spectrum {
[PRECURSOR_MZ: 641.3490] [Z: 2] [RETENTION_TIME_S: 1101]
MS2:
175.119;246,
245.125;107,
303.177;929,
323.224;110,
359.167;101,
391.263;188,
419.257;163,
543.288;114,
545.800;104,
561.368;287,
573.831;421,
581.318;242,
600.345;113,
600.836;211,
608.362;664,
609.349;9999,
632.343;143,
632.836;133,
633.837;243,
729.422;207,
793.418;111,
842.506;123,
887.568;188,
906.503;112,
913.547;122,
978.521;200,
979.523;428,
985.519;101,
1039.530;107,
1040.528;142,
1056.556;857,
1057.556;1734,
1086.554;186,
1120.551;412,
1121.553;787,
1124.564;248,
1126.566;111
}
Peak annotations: y1+ (175.119); y2-NH3+ (245.125); y3-NH3+ (359.167); a1+ (391.263); b1+ (419.257); p-CH4SO++ (609.349); p-H2O++ (632.343); p-NH3++ (632.836); b4-CH4SO+ (729.422); b4+ (793.418); b5-CH4SO+ (842.506); b5+ (906.503)
Matches:
- [+304.2071]-NM[+15.9949]ININSR [90%]
Modified residues: a TMTpro tag on the N-terminus and oxidation on M2 | Chemical formula: C46[13C]7H93N15[15N]2O17S | Protein: Arginine--tRNA ligase, cytoplasmic (Rars1, Q9D0I9) | Protein positions: 72-79

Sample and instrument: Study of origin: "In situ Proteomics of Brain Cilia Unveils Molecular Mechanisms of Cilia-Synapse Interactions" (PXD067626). Sample: Mus musculus. Conditions of this sample: extract: streptavidin-enriched biotinylated proteins; fraction: fraction 9. Peptides were generated by digestion with trypsin. The experiment used HCD for fragmentation.